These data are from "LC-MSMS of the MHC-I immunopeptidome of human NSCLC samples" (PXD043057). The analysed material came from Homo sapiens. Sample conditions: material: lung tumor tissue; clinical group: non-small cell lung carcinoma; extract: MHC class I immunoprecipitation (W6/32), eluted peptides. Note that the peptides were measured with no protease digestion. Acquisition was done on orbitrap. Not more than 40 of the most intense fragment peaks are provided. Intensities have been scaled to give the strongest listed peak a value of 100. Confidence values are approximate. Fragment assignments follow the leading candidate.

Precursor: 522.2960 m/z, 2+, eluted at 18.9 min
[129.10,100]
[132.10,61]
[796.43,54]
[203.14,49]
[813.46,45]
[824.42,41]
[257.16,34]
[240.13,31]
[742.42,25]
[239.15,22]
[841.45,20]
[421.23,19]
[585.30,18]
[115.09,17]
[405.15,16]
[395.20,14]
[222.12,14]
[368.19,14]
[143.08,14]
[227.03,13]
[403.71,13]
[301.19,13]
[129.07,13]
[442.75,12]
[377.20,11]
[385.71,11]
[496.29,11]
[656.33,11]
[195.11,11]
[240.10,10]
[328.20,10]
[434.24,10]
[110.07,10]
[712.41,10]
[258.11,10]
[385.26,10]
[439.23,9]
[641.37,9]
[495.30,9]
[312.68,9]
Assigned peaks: {"132.10": "y1", "203.14": "y2", "257.16": "b2", "385.26": "b3", "641.37": "b5", "385.71": "b6^2+", "841.45": "b7", "421.23": "b7^2+", "239.15": "b2-H2O", "240.13": "b2-NH3", "495.30": "b4-H2O", "496.29": "b4-NH3", "312.68": "b5-NH3^2+", "377.20": "b6-NH3^2+", "824.42": "b7-NH3", "813.46": "a7", "115.09": "AA-CO internal", "143.08": "AA internal", "240.10": "QE-H2O internal", "258.11": "QE internal"}
Sequence: KQKQQEAAL, probability 99%
Modified residues: none | Elemental formula: C44H78N14O15 | Calculated monoisotopic mass: 1042.5771 Da | Precursor error: +0.3 ppm | Explained intensity: 53% | Backbone bonds with an ion: 6 of 8 | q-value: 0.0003 | Protein: Caldesmon (CALD1, Q05682) | Protein's organism: Homo sapiens | Precursor neutral mass: 1042.577 Da | Stretches of unproven order: K1-Q2